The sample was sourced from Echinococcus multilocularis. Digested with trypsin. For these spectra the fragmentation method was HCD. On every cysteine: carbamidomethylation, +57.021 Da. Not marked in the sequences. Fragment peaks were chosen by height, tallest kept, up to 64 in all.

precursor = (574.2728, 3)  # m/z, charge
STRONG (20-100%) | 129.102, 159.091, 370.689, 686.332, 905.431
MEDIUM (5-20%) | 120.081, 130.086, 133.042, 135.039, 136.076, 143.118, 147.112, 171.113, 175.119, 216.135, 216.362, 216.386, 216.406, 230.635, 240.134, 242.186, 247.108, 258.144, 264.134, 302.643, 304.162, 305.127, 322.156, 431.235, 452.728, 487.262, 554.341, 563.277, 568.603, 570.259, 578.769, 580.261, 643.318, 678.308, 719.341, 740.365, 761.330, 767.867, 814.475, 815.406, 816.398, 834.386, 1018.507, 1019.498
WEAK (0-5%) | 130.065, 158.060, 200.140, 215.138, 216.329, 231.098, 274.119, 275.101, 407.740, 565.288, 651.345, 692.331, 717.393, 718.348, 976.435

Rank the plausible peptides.
WYSKHDEVTDRER
How sure: near certain, 99%

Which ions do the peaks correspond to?
- 175.119: y_1 +R
- 304.162: y_2 +E
- 230.635: y_3^2 +R
- 452.728: y_7^2
- 578.769: y_9^2 +HD
- 686.332: y_11^2 +SK
- 767.867: y_12^2 +Y
- 570.259: y_9-NH3^2
- 322.156: a_2
- 568.603: precursor-NH3^3
- 136.076: immonium Y
- 159.091: immonium W